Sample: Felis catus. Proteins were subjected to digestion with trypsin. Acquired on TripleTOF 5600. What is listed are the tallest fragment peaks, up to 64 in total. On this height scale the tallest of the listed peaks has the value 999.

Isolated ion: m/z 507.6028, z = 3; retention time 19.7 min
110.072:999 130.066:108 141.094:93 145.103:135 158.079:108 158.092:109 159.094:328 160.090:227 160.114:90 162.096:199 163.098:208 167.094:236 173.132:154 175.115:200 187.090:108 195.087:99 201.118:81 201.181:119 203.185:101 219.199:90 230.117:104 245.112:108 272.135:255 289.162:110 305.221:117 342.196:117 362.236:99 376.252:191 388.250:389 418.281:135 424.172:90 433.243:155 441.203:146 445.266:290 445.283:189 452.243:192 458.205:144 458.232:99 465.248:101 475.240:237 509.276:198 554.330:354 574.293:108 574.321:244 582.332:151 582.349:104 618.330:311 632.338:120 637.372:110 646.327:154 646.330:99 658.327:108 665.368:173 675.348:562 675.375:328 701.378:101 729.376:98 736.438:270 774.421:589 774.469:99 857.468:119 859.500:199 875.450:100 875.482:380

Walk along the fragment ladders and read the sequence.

Taking the precursor at m/z 507.6028 with its charge of 3+, we get a neutral mass of 1519.787 Da.

y ladder as read from the C-terminus, with water plus a proton (19.018) as the base:
y2 289.162: +270.144 = maybe N + R; order not shown
y3 475.240: +186.078 = W
y4 574.321: +99.081 = V
y6 774.421: +200.100 = maybe L/I + S, or T + V; order not shown
y7 875.482: +101.061 = T
Taking the last y ion from MH+ leaves 645.31 = residues left unassigned

b-ion ladder, read starting at the N-terminus, from a single proton (1.007):
b1 452.243: +451.236 = M(+15.99) with the terminal +304.21
b2 509.276: +57.033 = G
b3 646.327: +137.051 = H

Sequence with mass gaps: (itraq8)-M(ox)GHT<200.100>VW<270.144>.

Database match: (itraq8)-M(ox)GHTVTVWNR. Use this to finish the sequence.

- VT: calculated 200.116, observed 200.100
- NR: calculated 270.144, observed 270.144
Total: 1519.787 Da calculated, 1519.787 Da from the precursor.

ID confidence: very high, 99%
What each peak is: 289.16 = y2 +NR, 475.24 = y3 +W, 574.32 = y4 +V, 675.35 = y5 +T, 774.42 = y6 +V, 875.48 = y7 +T, 452.24 = b1 +(itraq8)-M(ox), 509.28 = b2 +G, 646.33 = b3 +H, 158.09 = y1-NH3, 272.14 = y2-NH3, 658.33 = y5-NH3, 857.47 = y7-H2O, 582.33 = b3-CH4SO, 729.38 = b4-H2O, 465.25 = b6-H2O++, 618.33 = a3, 167.09 = int. GH-CO, 195.09 = int. GH, 110.07 = H immonium, 159.09 = W immonium